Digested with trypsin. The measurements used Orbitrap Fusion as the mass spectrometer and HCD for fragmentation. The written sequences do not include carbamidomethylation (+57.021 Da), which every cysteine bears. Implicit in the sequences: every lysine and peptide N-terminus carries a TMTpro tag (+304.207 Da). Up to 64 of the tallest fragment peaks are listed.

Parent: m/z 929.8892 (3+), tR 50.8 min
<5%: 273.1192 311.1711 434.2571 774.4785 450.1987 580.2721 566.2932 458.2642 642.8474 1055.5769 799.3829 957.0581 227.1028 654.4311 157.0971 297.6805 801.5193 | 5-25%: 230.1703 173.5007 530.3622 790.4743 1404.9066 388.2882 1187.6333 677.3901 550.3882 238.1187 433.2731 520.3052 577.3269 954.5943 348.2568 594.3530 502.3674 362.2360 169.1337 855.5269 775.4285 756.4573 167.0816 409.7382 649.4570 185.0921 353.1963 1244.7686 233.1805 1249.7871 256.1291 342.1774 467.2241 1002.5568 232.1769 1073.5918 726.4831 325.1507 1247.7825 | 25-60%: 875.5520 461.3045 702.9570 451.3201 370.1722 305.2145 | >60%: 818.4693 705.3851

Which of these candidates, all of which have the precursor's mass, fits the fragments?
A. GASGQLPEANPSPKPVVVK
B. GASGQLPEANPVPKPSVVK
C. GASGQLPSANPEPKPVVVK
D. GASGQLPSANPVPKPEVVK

Option D.

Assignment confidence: near certain, 99%
Peak annotations: internal PS-28 157.0971; internal PS-18 167.0816; internal PS 185.0921; internal PE 227.1028; internal PSA-18 238.1187; internal PSA 256.1291; internal SGQ 273.1192; tag ion 305.2145; internal NPV 311.1711; b1 362.2360; internal PSAN 370.1722; b2 433.2731; y1 451.3201; internal PSANP 467.2241; internal PK-28 502.3674; b3 520.3052; internal PK 530.3622; y2 550.3882; internal PSANPV 566.2932; b4 577.3269; y3 649.4570; y6^2 654.4311; a5 677.3901; y7^2 702.9570; b5 705.3851; internal PVPK 726.4831; internal PKPE 756.4573; a6 790.4743; b6 818.4693; internal PKPEV 855.5269; y5 875.5520; internal PKPEVV 954.5943; b14^2 957.0581; b8 1002.5568; b9-18 1055.5769; b9 1073.5918; b10 1187.6333; y7 1404.9066